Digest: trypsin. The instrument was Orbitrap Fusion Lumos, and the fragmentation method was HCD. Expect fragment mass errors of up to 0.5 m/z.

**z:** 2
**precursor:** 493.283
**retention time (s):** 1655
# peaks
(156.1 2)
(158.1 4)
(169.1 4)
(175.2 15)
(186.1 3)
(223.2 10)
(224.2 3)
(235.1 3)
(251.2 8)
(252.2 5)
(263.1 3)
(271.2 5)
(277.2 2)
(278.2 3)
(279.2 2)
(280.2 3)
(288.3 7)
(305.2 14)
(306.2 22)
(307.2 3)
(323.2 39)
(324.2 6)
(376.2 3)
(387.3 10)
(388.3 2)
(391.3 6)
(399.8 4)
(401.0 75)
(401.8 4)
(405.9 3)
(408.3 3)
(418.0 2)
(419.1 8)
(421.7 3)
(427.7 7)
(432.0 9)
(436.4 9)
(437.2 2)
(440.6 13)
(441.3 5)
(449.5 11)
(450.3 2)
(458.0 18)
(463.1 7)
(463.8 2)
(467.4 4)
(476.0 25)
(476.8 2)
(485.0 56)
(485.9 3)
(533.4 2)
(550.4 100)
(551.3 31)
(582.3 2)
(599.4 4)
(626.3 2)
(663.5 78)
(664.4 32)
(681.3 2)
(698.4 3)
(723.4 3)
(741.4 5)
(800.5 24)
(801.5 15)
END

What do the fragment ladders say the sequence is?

The neutral mass calculated from the precursor m/z 493.283 and charge 2+ is 984.551 Da.

In the y series, reading runs from the C-terminus and begins at water plus a proton (19.018):
y1 175.2: +156.2 = R
y2 288.3: +113.1 = L/I
y3 387.3: +99.0 = V
y4 550.4: +163.1 = Y
y5 663.5: +113.1 = L/I
y6 800.5: +137.0 = H
Step from the final y ion to the whole peptide (MH+): 185.1 = a gap (could be A + N, or G + K/Q, in either order)

b series, reading in from the N-terminus, initial value a proton (1.007):
b2 186.1: +185.1 = a gap (could be A + N, or G + K/Q, in either order)
b3 323.2: +137.1 = H
b4 436.4: +113.2 = L/I
b5 599.4: +163.0 = Y
b6 698.4: +99.0 = V
Last b ion to MH+ minus water: 269.1 = a gap (could be L/I + R, in either order)

The steps fix [gap 185.1]HLYVLR, where a mass stands for residues that they leave open. Each L may be isoleucine.

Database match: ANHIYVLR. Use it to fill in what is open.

Gap 185.1 -> AN (185.080)
Calculated mass 984.550 Da; observed 984.551 Da.

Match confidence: near certain, 99%
Annotated peaks: 169.1 = b2-NH3, 175.2 = y1, 186.1 = b2, 271.2 = y2-NH3, 288.3 = y2, 305.2 = b3-H2O, 306.2 = b3-NH3, 323.2 = b3, 387.3 = y3, 388.3 = y3 M+1, 401.0 = y6++, 408.3 = a4, 436.4 = b4, 437.2 = b4 M+1, 458.0 = y7++, 533.4 = y4-NH3, 550.4 = y4, 551.3 = y4 M+1, 582.3 = b5-NH3, 599.4 = b5, 663.5 = y5, 664.4 = y5 M+1, 681.3 = b6-NH3, 698.4 = b6, 800.5 = y6, 801.5 = y6 M+1